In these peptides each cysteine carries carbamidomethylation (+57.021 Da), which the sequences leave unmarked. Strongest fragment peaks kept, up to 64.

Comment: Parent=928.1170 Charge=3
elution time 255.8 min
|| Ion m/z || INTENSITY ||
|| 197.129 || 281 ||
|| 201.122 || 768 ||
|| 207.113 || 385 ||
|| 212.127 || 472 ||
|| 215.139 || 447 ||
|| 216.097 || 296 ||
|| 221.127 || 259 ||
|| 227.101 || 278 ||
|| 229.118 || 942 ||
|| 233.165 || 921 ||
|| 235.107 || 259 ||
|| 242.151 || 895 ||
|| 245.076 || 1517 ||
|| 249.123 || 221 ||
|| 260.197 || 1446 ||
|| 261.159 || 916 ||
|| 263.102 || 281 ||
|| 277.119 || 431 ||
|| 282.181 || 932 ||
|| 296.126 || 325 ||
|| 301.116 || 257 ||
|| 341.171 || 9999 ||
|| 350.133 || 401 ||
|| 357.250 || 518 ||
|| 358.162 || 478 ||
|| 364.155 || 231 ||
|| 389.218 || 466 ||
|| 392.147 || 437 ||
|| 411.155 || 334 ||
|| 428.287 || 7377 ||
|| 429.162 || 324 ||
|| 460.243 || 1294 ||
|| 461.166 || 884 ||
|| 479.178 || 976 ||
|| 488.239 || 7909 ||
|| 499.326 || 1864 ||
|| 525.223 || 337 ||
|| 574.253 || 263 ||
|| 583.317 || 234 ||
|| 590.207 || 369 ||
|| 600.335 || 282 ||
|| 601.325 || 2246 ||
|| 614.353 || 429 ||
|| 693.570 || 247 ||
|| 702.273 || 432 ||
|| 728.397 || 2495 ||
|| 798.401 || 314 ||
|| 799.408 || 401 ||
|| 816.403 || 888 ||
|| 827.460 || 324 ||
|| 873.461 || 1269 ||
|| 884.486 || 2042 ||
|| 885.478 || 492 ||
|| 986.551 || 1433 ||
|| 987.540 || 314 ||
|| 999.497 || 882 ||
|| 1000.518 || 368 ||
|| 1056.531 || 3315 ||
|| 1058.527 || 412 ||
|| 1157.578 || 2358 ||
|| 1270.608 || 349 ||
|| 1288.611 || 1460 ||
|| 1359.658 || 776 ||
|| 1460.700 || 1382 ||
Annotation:
y(2) 260.197
internal-PAL 282.181
internal-NDA 301.116
internal-SFD 350.133
internal-DEI 358.162
internal-FDE 392.147
y(4) 428.287
internal-Q(deam)SFD 479.178
y(5) 499.326
y(6) 614.353
y(7) 728.397
y(8) 827.460
y(9) 884.486
y(10) 999.497
y(11) 1056.531
y(12) 1157.578
y(13)-H2O 1270.608
y(13) 1288.611
y(14) 1359.658
y(15) 1460.700
Plausible peptides: {"IVEFLQ(deam)SFDEITAMTGDGVNDAPALK": "moderate, 65%", "IVEFLQSFDEITAMTGDGVNDAPALK selected as M+1": "very low, 25%"}
Either deamidation, or the instrument picked a heavier isotope.
Species: Homo sapiens

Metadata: Biological source: Homo sapiens. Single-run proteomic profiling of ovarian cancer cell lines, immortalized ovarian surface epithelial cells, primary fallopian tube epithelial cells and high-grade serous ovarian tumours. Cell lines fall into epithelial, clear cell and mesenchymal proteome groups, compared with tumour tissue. The digestion used trypsin. MS2 fragmentation method: HCD.